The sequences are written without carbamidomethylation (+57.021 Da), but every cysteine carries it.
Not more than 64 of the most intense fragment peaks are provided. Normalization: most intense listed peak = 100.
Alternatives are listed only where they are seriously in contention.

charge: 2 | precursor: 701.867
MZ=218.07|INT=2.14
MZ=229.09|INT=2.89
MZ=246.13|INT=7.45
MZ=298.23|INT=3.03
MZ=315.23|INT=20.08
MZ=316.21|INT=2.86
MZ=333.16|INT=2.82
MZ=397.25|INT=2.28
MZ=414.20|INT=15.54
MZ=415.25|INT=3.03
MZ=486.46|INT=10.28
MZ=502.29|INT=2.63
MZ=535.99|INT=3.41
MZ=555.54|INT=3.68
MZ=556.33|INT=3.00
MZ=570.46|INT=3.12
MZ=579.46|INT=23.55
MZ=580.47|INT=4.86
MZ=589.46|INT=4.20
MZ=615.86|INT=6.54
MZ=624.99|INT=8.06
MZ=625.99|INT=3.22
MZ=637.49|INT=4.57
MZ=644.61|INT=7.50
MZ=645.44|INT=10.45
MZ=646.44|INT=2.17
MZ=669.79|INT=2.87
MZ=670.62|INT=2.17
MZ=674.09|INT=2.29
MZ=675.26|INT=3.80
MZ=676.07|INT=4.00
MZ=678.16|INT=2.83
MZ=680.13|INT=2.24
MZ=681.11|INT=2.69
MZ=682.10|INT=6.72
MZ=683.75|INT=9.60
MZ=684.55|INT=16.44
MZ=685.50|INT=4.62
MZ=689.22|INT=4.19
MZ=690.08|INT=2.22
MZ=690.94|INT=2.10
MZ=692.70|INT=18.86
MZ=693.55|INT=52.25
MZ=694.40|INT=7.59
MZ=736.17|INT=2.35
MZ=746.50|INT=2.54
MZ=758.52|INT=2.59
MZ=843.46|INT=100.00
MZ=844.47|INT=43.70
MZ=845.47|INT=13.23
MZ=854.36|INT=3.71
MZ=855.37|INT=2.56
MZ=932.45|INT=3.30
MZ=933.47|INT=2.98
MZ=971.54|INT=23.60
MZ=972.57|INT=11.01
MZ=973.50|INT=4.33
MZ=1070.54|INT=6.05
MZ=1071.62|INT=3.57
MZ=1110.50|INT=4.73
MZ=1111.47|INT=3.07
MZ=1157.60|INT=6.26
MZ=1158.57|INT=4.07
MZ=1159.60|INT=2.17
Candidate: NMSVKPANLMAAR (very high, 99%)
Modifications: none | Molecular formula: C58H103N19O17S2 | Calculated mass: 1401.7221 Da | Bond coverage: 5 of 12 | Neutral mass: 1401.719 Da | Order not fixed by the main ion series: N1-S3, N8-R13
Peak labels:
| m/z | ion |
|---|---|
| 218.07 | a2 |
| 315.23 | b3-H2O |
| 333.16 | b3 |
| 414.20 | b4-H2O |
| 486.46 | y9^2 |
| 579.46 | y11^2 or b11^2 |
| 675.26 | y6 |
| 692.70 | parent-H2O^2 |
| 746.50 | y7 |
| 843.46 | y8 |
| 844.47 | y8 M+1 |
| 971.54 | y9 |
| 972.57 | y9 M+1 |
| 1070.54 | y10 |
| 1071.62 | y10 M+1 |

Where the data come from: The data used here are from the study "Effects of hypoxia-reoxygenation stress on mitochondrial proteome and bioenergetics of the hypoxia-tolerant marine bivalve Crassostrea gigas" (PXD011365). Organism: Magallana gigas. The study asks how hypoxia-reoxygenation stress changes mitochondrial function and the mitochondrial proteome and phosphoproteome of the hypoxia-tolerant Pacific oyster. Gill mitochondria from oysters exposed to normoxia (control), 24 h hypoxia, or hypoxia followed by 1 h reoxygenation were analysed. Total mitochondrial proteome (n=3 per condition) and phosphoprotein-enriched fractions (n=5 per condition) were measured. The proteins underwent trypsin digestion. MS2 resolution: low (0.5 m/z tolerance).